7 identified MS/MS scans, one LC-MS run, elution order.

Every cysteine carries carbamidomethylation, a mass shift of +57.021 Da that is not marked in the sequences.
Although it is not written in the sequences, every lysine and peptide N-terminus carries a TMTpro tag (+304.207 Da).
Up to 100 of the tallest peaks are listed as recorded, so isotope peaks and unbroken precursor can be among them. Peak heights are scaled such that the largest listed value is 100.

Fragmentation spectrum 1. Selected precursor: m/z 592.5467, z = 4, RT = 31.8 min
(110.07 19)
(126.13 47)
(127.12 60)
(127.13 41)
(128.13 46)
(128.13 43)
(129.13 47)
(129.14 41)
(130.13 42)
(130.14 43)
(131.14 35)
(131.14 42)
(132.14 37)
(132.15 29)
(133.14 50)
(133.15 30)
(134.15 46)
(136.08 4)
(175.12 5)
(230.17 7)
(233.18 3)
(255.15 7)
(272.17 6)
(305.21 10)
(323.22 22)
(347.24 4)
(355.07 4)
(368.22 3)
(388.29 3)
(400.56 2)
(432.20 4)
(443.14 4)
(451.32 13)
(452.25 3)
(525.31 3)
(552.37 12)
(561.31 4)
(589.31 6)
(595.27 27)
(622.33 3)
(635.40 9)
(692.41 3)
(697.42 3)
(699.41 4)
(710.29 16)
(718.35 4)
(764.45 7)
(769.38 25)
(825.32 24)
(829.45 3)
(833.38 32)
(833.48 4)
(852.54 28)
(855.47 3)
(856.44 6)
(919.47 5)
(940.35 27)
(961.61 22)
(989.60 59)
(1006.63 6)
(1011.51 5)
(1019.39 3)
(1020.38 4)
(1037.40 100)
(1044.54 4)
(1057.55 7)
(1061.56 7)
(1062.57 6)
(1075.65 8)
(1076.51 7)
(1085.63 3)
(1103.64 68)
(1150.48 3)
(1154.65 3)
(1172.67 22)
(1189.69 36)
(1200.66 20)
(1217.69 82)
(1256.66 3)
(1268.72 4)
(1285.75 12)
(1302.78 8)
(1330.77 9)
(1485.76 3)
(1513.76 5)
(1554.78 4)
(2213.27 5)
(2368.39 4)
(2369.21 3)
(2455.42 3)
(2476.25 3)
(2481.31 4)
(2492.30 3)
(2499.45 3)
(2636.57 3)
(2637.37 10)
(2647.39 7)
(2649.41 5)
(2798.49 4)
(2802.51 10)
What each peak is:
- y8, 1037.40
- b5, 1217.69
- b4, 1103.64
- reporter ion, 127.12
- b3, 989.60
- reporter ion, 133.14
- reporter ion, 126.13
- reporter ion, 129.13
- reporter ion, 128.13
- reporter ion, 134.15
- reporter ion, 128.13
- reporter ion, 130.14
- reporter ion, 131.14
- reporter ion, 130.13
- reporter ion, 129.14
- reporter ion, 127.13
- reporter ion, 132.14
- a5, 1189.69
- reporter ion, 131.14
- reporter ion, 133.15
- reporter ion, 132.15
- b2, 852.54
- y4, 595.27
- y7, 940.35
- y6, 825.32
- a3, 961.61
- b5-NH3, 1200.66
- immonium H, 110.07
- y5, 710.29
- tag ion, 305.21
- b6, 1330.77
- a4, 1075.65
- a6, 1302.78
- y2-NH3, 255.15
- y2, 272.17
- y1, 175.12
- y3, 432.20
- PDDD internal, 443.14
- immonium Y, 136.08
- y8-NH3, 1020.38
- b9 2+, 829.45
- y9, 1150.48
- y8-H2O, 1019.39
- b4-H2O, 1085.63
Candidate: KDHNNLPDDDYCPR
Estimated probability: 0.99
Could also be: none found
Mass error: +0.3 ppm
Matched intensity: 78%
From protein: Tyrosine-protein kinase BAZ1B (Baz1b, A6J0E2)
Observed mass: 2366.158 Da

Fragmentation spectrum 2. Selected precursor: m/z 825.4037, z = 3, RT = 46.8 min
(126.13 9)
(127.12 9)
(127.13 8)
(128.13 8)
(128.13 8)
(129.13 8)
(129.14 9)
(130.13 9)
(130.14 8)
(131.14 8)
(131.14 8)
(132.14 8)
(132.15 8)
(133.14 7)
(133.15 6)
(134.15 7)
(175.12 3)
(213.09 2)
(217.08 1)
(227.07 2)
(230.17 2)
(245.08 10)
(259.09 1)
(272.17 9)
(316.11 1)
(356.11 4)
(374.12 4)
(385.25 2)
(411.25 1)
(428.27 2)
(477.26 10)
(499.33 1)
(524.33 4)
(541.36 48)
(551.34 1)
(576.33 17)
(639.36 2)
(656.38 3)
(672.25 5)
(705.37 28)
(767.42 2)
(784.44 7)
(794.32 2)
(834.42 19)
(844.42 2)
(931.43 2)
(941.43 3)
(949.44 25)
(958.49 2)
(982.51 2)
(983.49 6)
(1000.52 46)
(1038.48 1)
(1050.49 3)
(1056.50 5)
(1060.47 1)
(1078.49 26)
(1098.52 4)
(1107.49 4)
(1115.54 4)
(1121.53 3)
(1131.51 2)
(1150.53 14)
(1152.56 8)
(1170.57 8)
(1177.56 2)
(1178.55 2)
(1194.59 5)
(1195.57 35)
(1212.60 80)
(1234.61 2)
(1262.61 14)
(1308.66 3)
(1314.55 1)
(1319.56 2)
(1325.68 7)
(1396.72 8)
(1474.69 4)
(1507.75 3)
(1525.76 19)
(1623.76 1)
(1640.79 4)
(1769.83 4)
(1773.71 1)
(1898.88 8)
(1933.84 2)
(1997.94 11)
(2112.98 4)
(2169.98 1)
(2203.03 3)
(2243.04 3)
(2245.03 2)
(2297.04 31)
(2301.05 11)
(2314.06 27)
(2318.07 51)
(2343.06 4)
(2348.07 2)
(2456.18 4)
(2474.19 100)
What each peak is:
- parent, 2474.19
- y10, 1212.60
- y4, 541.36
- y8, 1000.52
- y10-NH3, 1195.57
- b4, 705.37
- b7, 1078.49
- b6, 949.44
- y13, 1525.76
- b5, 834.42
- b3, 576.33
- b9, 1262.61
- y17, 1997.94
- ED internal, 245.08
- b2, 477.26
- y2, 272.17
- reporter ion, 126.13
- reporter ion, 130.13
- reporter ion, 129.14
- reporter ion, 127.12
- y16, 1898.88
- reporter ion, 129.13
- reporter ion, 127.13
- y12, 1396.72
- reporter ion, 128.13
- reporter ion, 131.14
- reporter ion, 131.14
- reporter ion, 132.15
- reporter ion, 132.14
- reporter ion, 130.14
- reporter ion, 128.13
- y11, 1325.68
- y6, 784.44
- reporter ion, 134.15
- reporter ion, 133.14
- reporter ion, 133.15
- y8-NH3, 983.49
- PDSEQD internal, 672.25
- y10-H2O, 1194.59
- y18, 2112.98
- y14, 1640.79
- y15, 1769.83
- y9-NH3, 1098.52
- y4-NH3, 524.33
- EED internal, 374.12
- y9, 1115.54
- EED-H2O internal, 356.11
- b11, 1474.69
- y5, 656.38
- y13-H2O, 1507.75
- y16-NH3 2+, 941.43
- y1, 175.12
- a7, 1050.49
- y11-NH3, 1308.66
- b17, 2203.03
- ED-H2O internal, 227.07
- y6-NH3, 767.42
- b6-H2O, 931.43
- y8-H2O, 982.51
- y3, 428.27
- y5-NH3, 639.36
- a9, 1234.61
- b8-H2O, 1131.51
- PD internal, 213.09
- b15, 1933.84
- y3-NH3, 411.25
- EE internal, 259.09
- b7-H2O, 1060.47
- DEA internal, 316.11
- y14-NH3, 1623.76
- SE internal, 217.08
Candidate: GDVEEDEAIPDSEQDIRPR
Estimated probability: 0.99
Could also be: none found
Mass error: -0.0 ppm
Matched intensity: 79%
From protein: Transportin-1 (Tnpo1, F1LQP9)
Observed mass: 2473.189 Da

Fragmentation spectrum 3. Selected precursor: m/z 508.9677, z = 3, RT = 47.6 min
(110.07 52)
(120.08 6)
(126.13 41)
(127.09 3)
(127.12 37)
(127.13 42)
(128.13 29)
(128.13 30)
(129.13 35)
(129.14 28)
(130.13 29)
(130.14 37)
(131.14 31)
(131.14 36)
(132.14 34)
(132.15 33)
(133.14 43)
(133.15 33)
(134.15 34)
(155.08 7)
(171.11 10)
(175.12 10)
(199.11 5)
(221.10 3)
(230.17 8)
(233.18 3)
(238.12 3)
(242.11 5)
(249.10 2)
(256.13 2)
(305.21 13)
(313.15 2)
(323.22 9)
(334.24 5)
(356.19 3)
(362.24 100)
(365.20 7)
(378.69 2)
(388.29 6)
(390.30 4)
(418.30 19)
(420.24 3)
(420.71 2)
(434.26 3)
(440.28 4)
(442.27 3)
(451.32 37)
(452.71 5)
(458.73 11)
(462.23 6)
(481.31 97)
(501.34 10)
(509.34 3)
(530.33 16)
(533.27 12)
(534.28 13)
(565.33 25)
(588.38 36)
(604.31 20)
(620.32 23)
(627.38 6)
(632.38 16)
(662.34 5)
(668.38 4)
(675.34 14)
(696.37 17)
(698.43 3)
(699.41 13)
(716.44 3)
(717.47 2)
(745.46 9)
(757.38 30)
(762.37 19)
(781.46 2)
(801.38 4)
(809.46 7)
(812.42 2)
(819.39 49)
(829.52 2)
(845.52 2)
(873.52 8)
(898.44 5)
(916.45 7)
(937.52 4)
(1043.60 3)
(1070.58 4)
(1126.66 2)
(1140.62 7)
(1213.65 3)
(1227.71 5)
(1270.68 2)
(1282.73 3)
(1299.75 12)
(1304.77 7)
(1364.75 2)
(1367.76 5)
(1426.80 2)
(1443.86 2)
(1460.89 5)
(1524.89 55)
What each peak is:
- parent, 1524.89
- immonium H, 110.07
- reporter ion, 133.14
- reporter ion, 127.13
- reporter ion, 126.13
- reporter ion, 130.14
- reporter ion, 127.12
- y1, 451.32
- y2, 588.38
- reporter ion, 131.14
- reporter ion, 129.13
- reporter ion, 134.15
- reporter ion, 132.14
- reporter ion, 132.15
- reporter ion, 133.15
- reporter ion, 131.14
- reporter ion, 128.13
- reporter ion, 128.13
- reporter ion, 130.13
- reporter ion, 129.14
- b2, 565.33
- b1, 418.30
- b3, 696.37
- b3-CH4SO, 632.38
- tag ion, 305.21
- y3-NH3, 699.41
- b2-CH4SO, 501.34
- b4-CH4SO, 745.46
- b5-CH4SO, 873.52
- b4, 809.46
- a3, 668.38
- a1, 390.30
- b5, 937.52
- y6-CH4SO, 1043.60
- y3-H2O, 698.43
- y3, 716.44
- a4, 781.46
- y4, 829.52
Candidate: LM[Oxidation]MLQHK
Estimated probability: 0.99
Could also be: none found
Mass error: -0.0 ppm
Matched intensity: 59%
Observed mass: 1523.881 Da

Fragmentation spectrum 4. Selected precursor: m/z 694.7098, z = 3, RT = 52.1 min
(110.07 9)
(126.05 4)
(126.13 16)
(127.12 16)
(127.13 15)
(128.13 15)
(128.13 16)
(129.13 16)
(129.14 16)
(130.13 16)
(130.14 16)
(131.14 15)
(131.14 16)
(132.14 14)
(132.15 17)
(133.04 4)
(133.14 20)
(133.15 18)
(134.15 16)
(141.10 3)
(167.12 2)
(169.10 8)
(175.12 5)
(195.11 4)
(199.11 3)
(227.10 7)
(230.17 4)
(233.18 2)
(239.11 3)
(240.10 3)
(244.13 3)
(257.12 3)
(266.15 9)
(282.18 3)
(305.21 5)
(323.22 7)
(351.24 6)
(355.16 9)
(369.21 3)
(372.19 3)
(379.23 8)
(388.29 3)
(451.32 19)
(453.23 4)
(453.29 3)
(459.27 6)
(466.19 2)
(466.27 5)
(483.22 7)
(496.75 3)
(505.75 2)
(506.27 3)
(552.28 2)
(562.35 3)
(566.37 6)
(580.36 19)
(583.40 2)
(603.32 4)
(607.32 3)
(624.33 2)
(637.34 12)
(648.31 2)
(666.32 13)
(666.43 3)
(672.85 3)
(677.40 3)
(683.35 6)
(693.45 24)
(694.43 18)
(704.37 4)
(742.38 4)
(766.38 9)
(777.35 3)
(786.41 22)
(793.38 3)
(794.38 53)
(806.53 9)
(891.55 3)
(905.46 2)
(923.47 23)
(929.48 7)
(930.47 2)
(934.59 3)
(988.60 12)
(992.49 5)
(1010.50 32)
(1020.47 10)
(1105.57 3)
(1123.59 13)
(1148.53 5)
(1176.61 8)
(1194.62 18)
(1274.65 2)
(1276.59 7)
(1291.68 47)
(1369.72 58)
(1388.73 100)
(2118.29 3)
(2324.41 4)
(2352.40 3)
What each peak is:
- b4, 794.38
- reporter ion, 133.14
- y2, 580.36
- y1, 451.32
- reporter ion, 133.15
- reporter ion, 132.15
- reporter ion, 128.13
- reporter ion, 127.12
- reporter ion, 134.15
- reporter ion, 130.13
- reporter ion, 130.14
- reporter ion, 131.14
- reporter ion, 126.13
- reporter ion, 129.13
- reporter ion, 129.14
- reporter ion, 128.13
- reporter ion, 127.13
- reporter ion, 131.14
- reporter ion, 132.14
- b3, 666.32
- b6, 1020.47
- y4, 806.53
- a4, 766.38
- b8, 1276.59
- tag ion, 305.21
- b7, 1148.53
- immonium C(cam), 133.04
- y2-H2O, 562.35
- y5, 934.59
- b4-NH3, 777.35
- b2, 552.28
- b3-H2O, 648.31
Candidate: CSNQPEQQILEK
Estimated probability: 0.99
Could also be: none found
Mass error: +0.2 ppm
Matched intensity: 41%
Observed mass: 2081.108 Da

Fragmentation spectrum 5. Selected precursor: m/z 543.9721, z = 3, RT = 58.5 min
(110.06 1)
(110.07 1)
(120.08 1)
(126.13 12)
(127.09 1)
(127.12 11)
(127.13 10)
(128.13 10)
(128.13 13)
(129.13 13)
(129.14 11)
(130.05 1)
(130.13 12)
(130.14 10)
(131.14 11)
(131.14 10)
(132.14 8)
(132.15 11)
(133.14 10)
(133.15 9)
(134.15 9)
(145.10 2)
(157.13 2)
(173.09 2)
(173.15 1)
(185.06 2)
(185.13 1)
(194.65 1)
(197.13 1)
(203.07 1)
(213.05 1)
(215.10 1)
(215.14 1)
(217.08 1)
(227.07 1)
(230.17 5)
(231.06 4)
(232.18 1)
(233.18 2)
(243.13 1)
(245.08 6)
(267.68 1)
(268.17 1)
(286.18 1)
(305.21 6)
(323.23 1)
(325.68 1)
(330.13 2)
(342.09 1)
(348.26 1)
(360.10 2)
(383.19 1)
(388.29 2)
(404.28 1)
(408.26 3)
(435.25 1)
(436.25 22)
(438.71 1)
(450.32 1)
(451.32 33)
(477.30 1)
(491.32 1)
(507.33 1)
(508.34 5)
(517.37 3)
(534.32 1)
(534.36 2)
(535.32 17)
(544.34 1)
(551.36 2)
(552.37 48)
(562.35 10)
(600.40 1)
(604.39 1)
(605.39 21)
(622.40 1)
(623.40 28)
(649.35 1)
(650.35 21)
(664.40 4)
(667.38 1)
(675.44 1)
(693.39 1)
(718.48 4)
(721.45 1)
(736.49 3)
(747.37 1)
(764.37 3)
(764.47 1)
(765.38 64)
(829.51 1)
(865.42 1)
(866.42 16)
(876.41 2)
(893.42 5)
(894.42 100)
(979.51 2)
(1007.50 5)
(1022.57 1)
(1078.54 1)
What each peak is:
- b5, 894.42
- b4, 765.38
- y2, 552.37
- y1, 451.32
- y3, 623.40
- b1, 436.25
- b3, 650.35
- y3-H2O, 605.39
- b2, 535.32
- a5, 866.42
- reporter ion, 129.13
- reporter ion, 128.13
- reporter ion, 126.13
- reporter ion, 130.13
- reporter ion, 127.12
- reporter ion, 131.14
- reporter ion, 132.15
- reporter ion, 129.14
- reporter ion, 128.13
- reporter ion, 131.14
- reporter ion, 127.13
- reporter ion, 130.14
- reporter ion, 133.14
- reporter ion, 133.15
- reporter ion, 134.15
- reporter ion, 132.14
- tag ion, 305.21
- DE internal, 245.08
- b6, 1007.50
- DD internal, 231.06
- y4-H2O, 718.48
- y4, 736.49
- a1, 408.26
- b5-H2O, 876.41
- AT-CO internal, 145.10
- y2-H2O, 534.36
- LA-CO internal, 157.13
- VDD internal, 330.13
- AT internal, 173.09
- DDE internal, 360.10
- a6, 979.51
- LA internal, 185.13
- a2, 507.33
- y2-H2O 2+, 267.68
- VD internal, 215.10
- DDE-H2O internal, 342.09
- EL-CO internal, 215.14
- DD-CO internal, 203.07
- b4-H2O, 747.37
- DE-CO internal, 217.08
- b7, 1078.54
- LAT internal, 286.18
- DE-H2O internal, 227.07
- LAT-H2O internal, 268.17
- EL internal, 243.13
Candidate: MVDDELATK
Estimated probability: 0.99
Could also be: none found
Mass error: +0.3 ppm
Matched intensity: 90%
From protein: Ac1164 (Pdhx, Q7TQ85)
Observed mass: 1628.894 Da

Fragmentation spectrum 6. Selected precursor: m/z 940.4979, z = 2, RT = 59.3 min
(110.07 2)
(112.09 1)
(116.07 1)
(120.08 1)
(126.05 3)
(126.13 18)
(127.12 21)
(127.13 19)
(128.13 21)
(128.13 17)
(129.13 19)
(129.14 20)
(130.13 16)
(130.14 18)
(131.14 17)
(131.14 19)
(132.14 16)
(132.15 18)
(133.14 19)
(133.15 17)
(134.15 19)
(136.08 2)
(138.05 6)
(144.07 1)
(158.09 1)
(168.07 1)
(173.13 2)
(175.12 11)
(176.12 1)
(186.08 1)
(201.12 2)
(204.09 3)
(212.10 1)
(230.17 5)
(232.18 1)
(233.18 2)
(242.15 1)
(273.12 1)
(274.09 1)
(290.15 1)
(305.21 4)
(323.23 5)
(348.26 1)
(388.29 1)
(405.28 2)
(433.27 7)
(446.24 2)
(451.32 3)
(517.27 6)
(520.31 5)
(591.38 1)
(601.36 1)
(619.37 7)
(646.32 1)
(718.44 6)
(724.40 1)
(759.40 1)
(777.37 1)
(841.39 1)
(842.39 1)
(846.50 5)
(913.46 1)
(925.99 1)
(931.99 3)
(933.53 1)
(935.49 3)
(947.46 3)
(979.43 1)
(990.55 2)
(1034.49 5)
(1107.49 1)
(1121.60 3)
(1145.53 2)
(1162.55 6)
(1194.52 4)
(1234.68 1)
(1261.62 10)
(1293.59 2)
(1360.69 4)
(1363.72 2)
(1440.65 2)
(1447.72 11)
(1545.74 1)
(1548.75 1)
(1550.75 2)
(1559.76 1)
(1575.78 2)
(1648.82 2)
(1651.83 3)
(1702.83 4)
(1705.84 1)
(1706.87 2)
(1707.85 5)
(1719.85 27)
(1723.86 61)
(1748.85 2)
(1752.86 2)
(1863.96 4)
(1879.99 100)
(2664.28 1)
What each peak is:
- parent, 1879.99
- reporter ion, 128.13
- reporter ion, 127.12
- reporter ion, 129.14
- reporter ion, 131.14
- reporter ion, 129.13
- reporter ion, 127.13
- reporter ion, 133.14
- reporter ion, 134.15
- reporter ion, 132.15
- reporter ion, 126.13
- reporter ion, 130.14
- reporter ion, 128.13
- reporter ion, 131.14
- reporter ion, 133.15
- reporter ion, 130.13
- reporter ion, 132.14
- y14, 1447.72
- y1, 175.12
- y12, 1261.62
- b1, 433.27
- b3, 619.37
- y5, 517.27
- y11, 1162.55
- b4, 718.44
- y10, 1034.49
- b2, 520.31
- b5, 846.50
- y13, 1360.69
- tag ion, 305.21
- y9, 947.46
- b8, 1121.60
- y11-NH3, 1145.53
- a1, 405.28
- b7, 990.55
- b10, 1363.72
- y4, 446.24
- a3, 591.38
- y2-NH3, 273.12
- b9, 1234.68
- y7, 759.40
- b6, 933.53
- y1-NH3, 158.09
- y2, 290.15
- b3-H2O, 601.36
- y6, 646.32
- y1 M+1, 176.12
- immonium R-NH3, 112.09
Candidate: QSVVQSGMLEAGVDR
Estimated probability: 0.99
Could also be: none found
Mass error: +1.0 ppm
Matched intensity: 73%
From protein: Biorientation of chromosomes in cell division protein 1 (Bod1, Q6AYJ2)
Observed mass: 1878.981 Da

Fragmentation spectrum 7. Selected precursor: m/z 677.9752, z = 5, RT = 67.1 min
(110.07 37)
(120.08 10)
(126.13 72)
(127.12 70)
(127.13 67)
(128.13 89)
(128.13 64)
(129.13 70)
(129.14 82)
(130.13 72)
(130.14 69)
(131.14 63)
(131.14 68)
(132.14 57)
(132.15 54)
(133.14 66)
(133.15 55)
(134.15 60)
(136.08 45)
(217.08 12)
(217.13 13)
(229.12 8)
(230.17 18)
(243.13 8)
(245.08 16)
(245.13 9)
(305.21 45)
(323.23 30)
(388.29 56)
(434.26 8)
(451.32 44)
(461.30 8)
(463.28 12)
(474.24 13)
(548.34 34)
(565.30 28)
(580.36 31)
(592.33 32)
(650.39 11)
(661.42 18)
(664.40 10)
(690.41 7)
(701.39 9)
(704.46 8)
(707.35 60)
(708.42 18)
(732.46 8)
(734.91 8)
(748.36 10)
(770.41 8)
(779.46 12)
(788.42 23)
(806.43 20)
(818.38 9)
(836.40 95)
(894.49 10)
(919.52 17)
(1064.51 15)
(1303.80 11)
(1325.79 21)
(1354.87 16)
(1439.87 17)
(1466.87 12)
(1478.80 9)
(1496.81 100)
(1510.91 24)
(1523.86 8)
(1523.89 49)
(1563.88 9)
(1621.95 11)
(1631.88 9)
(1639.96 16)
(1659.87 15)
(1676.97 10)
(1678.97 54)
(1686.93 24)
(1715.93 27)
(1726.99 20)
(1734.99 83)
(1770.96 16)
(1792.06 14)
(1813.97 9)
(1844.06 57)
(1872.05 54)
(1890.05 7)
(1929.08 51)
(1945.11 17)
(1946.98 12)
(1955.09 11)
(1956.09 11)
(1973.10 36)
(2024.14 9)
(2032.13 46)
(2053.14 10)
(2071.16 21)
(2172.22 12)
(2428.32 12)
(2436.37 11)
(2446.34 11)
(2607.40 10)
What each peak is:
- b8, 1496.81
- b5, 836.40
- reporter ion, 128.13
- reporter ion, 129.14
- reporter ion, 130.13
- reporter ion, 126.13
- reporter ion, 129.13
- reporter ion, 127.12
- reporter ion, 130.14
- reporter ion, 131.14
- reporter ion, 127.13
- reporter ion, 133.14
- reporter ion, 128.13
- reporter ion, 131.14
- reporter ion, 134.15
- b4, 707.35
- reporter ion, 132.14
- reporter ion, 133.15
- reporter ion, 132.15
- immonium Y, 136.08
- tag ion, 305.21
- y1, 451.32
- b3, 592.33
- y2, 580.36
- y8, 1510.91
- y10, 1726.99
- y3, 708.42
- LDK internal, 661.42
- y7, 1439.87
- y9, 1639.96
- b7, 1064.51
- b9, 1659.87
- b12, 1946.98
- y4, 779.46
- b2, 463.28
- y9-H2O, 1621.95
- y5, 894.49
- b15, 2607.40
- b8-H2O, 1478.80
- a9, 1631.88
- b5-H2O, 818.38
- ALKD internal, 732.46
- y3-H2O, 690.41
- y11, 1890.05
Candidate: GTEDELDKYSEALKDAQEK
Estimated probability: 0.99
Could also be: none found
Mass error: -0.3 ppm
Matched intensity: 61%
Observed mass: 3384.840 Da

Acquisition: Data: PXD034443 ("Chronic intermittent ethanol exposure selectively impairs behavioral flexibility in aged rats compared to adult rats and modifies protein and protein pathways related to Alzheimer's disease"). The biological source of the sample is Rattus norvegicus. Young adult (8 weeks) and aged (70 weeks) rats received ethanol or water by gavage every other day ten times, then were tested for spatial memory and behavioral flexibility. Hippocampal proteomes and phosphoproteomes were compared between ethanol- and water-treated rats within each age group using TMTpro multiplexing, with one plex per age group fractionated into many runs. Sample conditions: material: hippocampus; time: young adult (8 weeks old at start); tmt mix: ethanol gavage and water gavage rats; fraction: 19. enzyme=trypsin. Instrument: Q Exactive HF.